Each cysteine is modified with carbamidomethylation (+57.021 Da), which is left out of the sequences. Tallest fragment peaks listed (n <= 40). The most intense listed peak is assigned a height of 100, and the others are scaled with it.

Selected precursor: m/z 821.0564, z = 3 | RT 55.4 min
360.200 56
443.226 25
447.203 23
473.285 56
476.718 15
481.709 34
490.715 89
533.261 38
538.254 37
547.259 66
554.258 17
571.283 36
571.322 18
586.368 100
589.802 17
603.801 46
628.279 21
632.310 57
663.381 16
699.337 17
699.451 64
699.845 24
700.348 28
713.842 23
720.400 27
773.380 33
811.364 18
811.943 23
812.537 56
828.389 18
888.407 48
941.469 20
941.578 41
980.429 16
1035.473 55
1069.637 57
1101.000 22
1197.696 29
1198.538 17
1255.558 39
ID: FLEHNDHSIIGYFDSDSHSLK
Conf.: 99%
Other contenders: none
PTMs: none; Theoretical neutral mass: 2460.1346 Da; Error: +5.2 ppm; Backbone bonds with an ion: 10 of 20; Residues whose order the peaks leave open: F1-L2, E3-H7, S15-D16, S17-K21
Matched peaks: 571.32: y5, 773.38: y7, 888.41: y8, 1035.47: y9, 1198.54: y10, 1255.56: y11, 628.28: y11++, 1101.00: y19++, 447.20: b7++, 980.43: b8, 490.72: b8++, 547.26: b9++, 603.80: b10++, 632.31: b11++, 713.84: b12++, 481.71: b8-H2O++, 538.25: b9-H2O++

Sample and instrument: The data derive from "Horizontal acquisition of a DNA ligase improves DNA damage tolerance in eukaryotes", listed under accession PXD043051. Taxonomy: Adineta vaga. Sample conditions: material: whole animal soluble protein extract. Proteolysis: trypsin. The peptides were measured on timsTOF Pro.